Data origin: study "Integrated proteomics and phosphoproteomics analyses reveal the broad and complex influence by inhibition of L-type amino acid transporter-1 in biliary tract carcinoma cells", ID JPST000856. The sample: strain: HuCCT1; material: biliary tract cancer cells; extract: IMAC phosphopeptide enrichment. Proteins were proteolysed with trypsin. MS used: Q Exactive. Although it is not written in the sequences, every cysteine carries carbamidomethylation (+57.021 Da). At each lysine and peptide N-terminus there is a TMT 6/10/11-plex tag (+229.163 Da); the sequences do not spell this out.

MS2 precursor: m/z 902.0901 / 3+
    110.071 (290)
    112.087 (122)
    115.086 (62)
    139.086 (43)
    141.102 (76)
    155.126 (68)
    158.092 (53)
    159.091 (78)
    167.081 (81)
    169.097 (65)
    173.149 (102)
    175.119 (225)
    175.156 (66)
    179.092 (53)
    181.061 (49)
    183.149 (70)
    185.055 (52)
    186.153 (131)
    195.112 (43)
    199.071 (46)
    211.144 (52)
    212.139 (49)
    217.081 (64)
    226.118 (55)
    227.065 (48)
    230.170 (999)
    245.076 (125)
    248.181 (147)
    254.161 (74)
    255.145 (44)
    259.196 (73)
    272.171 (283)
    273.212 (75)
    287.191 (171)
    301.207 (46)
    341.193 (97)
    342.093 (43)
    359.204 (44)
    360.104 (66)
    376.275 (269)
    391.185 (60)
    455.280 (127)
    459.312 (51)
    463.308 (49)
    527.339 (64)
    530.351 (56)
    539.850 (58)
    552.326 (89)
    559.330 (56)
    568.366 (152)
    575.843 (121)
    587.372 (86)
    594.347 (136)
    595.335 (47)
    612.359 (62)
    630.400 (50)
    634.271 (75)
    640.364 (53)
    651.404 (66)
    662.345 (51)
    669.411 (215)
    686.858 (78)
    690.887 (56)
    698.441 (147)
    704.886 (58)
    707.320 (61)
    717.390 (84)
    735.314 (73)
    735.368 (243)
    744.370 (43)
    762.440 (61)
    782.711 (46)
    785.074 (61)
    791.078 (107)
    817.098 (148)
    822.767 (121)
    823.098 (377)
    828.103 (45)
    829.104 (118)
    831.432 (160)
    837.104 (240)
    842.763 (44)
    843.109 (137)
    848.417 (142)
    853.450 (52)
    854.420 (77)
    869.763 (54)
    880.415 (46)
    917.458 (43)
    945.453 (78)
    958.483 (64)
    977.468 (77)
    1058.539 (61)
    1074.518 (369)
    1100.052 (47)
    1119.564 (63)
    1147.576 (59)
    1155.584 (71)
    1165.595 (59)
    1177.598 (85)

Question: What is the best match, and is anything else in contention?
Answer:
1. GPALTPIRDEEWGGHS(+79.97)PRS(+79.97)PR, firm

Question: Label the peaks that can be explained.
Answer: y1+ at 175.12, y2+ at 272.17, b1+ at 287.19, b3+ at 455.28, b4+ at 568.37, b5+ at 669.41, b9++ at 575.84, b10++ at 640.36, b11++ at 704.89, y1-NH3+ at 158.09, y2-H2O+ at 254.16, y2-NH3+ at 255.15, y3-H3PO4+ at 341.19, y5-H3PO4+ at 594.35, b5-H2O+ at 651.40, a1+ at 259.20, imm H at 110.07, imm R-NH3 at 112.09, imm W at 159.09, intact tag at 230.17

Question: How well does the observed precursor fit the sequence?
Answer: Referenced to the computed m/z of 902.0914, the error is -1.4 ppm.

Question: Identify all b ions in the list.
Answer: b1, b3, b4, b5, b9, b10 and b11.

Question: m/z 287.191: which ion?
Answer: Peak m/z 287.191 -> b1+: the first residue (G), charge 1+.